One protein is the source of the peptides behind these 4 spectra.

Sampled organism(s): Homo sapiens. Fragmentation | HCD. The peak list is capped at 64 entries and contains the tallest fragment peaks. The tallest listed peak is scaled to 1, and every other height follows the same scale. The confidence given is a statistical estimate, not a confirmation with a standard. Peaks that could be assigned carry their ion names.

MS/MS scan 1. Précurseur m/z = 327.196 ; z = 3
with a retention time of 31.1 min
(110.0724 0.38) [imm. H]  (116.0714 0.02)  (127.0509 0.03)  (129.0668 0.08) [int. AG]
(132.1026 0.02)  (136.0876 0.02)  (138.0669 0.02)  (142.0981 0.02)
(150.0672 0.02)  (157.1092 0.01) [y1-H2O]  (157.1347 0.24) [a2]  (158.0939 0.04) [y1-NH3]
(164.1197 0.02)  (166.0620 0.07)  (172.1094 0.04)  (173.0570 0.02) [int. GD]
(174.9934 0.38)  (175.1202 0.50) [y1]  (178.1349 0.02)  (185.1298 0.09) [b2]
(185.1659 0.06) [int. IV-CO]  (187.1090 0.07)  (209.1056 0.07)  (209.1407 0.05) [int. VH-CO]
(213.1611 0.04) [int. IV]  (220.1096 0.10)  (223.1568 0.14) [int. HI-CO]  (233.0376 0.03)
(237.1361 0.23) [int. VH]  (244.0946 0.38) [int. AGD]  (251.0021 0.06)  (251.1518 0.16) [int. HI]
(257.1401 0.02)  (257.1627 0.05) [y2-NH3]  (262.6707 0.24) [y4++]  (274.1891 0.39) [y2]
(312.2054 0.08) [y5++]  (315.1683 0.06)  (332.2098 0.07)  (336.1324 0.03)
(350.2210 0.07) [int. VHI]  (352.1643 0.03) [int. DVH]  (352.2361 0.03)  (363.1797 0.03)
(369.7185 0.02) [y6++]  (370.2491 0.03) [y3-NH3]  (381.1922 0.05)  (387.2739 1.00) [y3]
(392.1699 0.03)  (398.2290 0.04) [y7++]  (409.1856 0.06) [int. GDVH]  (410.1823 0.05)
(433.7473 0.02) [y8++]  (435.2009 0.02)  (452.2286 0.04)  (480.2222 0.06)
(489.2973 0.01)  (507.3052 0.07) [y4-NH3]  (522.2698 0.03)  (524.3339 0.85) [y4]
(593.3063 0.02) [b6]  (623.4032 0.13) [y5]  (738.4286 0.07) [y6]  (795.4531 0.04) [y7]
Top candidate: LAGDVHIVR, 99%

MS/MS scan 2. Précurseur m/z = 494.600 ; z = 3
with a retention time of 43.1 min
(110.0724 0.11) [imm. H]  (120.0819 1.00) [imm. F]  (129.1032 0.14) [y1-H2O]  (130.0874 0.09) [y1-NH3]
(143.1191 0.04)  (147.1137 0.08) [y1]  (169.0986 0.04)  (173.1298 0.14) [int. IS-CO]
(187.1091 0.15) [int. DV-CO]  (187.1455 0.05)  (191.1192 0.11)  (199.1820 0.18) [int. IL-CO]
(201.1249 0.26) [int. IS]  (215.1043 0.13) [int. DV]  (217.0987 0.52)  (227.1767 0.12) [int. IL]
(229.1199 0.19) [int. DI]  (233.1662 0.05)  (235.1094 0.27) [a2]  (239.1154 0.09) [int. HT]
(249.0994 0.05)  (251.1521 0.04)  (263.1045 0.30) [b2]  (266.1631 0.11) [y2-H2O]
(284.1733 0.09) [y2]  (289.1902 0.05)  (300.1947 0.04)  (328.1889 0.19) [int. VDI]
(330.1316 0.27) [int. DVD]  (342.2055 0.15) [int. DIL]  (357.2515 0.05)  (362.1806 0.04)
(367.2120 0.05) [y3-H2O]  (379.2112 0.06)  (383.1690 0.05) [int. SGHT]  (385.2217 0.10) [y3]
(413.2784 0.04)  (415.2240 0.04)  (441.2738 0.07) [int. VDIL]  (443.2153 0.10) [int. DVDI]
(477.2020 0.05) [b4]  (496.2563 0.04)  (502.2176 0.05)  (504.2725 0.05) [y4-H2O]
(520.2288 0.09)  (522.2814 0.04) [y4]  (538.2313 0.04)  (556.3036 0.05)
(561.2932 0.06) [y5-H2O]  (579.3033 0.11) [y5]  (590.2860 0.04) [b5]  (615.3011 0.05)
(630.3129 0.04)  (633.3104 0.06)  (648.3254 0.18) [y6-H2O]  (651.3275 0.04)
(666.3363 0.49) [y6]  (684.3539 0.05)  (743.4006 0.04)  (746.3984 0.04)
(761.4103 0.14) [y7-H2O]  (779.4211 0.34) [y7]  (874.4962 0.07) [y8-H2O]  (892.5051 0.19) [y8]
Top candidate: FDVDILISGHTHK, 99%

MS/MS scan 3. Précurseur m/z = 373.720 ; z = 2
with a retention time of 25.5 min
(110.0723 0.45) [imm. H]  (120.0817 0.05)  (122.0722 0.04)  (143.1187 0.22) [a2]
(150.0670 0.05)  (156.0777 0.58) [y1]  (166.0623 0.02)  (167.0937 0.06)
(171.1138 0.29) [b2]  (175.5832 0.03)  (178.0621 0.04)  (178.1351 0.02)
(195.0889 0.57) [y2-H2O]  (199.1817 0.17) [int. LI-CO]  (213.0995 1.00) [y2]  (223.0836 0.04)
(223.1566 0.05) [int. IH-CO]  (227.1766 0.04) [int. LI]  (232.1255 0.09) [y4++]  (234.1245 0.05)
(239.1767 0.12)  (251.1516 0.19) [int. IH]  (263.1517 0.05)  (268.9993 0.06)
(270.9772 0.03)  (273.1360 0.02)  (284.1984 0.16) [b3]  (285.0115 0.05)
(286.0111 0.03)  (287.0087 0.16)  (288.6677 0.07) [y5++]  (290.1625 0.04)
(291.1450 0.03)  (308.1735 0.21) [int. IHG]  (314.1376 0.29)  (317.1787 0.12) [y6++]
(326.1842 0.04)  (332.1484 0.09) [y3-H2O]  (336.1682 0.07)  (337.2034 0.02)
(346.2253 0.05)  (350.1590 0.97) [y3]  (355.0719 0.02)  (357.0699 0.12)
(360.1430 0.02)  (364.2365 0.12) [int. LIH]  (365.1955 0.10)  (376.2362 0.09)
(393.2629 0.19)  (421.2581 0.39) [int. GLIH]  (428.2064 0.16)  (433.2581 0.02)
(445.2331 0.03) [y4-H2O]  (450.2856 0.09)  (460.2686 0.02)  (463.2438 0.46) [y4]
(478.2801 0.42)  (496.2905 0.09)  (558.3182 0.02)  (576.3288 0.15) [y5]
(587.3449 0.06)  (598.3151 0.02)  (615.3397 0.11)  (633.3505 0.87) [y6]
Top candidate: IGLIHGH, 99%

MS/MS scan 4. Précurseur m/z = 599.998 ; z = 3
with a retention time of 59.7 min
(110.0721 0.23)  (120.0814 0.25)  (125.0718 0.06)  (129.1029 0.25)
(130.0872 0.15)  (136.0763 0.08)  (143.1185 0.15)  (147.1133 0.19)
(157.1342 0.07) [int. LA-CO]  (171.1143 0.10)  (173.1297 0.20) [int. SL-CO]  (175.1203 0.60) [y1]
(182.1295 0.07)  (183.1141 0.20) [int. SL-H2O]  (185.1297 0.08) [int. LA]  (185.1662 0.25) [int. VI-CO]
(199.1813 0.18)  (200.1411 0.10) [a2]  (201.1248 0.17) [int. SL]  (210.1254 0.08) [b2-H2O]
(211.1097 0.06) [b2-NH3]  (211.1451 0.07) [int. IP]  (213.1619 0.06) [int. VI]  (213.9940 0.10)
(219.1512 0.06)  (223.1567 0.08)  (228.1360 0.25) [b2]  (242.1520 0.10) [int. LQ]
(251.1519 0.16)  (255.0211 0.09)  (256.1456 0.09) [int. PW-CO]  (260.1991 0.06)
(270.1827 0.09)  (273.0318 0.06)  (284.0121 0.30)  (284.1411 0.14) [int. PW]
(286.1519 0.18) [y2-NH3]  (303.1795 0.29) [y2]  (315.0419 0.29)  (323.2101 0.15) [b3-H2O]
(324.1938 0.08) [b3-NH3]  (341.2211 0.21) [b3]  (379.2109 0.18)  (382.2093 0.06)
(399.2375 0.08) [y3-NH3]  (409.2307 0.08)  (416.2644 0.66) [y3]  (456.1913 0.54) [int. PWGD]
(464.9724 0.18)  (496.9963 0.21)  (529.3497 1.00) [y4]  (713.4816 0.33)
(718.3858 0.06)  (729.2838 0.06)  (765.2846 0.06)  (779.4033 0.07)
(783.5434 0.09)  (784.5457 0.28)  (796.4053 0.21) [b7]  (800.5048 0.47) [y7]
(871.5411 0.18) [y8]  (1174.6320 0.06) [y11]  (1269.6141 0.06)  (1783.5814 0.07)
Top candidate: QVIPWGDMASLALLQR, 99%

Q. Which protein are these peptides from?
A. Vacuolar protein sorting-associated protein 29 (VPS29, Q9UBQ0).

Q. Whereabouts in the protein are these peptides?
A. LAGDVHIVR (52-60), IGLIHGH (82-88), QVIPWGDMASLALLQR (89-104), FDVDILISGHTHK (106-118).

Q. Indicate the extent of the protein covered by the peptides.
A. 45 of the 182 residues, or 25%.